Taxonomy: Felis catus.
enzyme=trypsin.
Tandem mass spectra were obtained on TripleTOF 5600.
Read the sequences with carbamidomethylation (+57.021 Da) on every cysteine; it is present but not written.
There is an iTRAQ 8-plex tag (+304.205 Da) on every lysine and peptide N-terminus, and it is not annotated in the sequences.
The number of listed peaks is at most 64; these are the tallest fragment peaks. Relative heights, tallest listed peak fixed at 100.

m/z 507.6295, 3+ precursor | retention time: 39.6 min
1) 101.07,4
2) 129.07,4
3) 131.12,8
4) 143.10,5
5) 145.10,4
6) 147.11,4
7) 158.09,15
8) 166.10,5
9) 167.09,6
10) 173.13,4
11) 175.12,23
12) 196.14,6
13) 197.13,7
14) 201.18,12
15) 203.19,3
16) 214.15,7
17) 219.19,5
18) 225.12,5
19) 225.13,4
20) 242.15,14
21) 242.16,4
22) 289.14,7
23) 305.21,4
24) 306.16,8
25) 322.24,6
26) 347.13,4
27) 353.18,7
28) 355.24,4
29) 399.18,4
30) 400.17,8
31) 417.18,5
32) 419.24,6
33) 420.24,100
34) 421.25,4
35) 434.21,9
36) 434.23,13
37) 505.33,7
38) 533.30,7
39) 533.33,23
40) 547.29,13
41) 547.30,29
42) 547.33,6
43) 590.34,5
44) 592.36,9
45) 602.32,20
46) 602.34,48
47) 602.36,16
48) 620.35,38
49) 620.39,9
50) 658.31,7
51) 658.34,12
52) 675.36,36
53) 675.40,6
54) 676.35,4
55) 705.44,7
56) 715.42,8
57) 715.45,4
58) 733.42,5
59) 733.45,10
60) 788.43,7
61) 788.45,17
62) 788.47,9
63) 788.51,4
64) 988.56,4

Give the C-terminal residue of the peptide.
It is arginine (R).

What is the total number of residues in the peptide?
10 residues.

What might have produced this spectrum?
DLSLLQIQMR (confidence 0.99)

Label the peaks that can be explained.
immonium Q 101.07
y1-NH3 158.09
y1 175.12
int(LQ-CO) 214.15
int(LQ) 242.15
y2-NH3 289.14
cleaved tag 305.21
y2 306.16
b1 420.24
a2 505.33
b2 533.33
y4 547.30
a3 592.36
b3-H2O 602.34
b3 620.35
y5-NH3 658.34
y5 675.36
b4-H2O 715.42
b4 733.45
y6 788.45
y8 988.56

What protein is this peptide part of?
N-alpha-acetyltransferase 16, NatA auxiliary subunit (NAA16, A0ABI7YGZ1), residues 119 to 128; number of other genes with the same peptide: 1.

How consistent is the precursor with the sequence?
The mass error is -2.1 ppm, as the calculated m/z is 507.6306.

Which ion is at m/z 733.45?
It is b4 at m/z 733.45: the first 4 residues (DLSL), charge 1+.

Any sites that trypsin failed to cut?
Missed cleavages: none.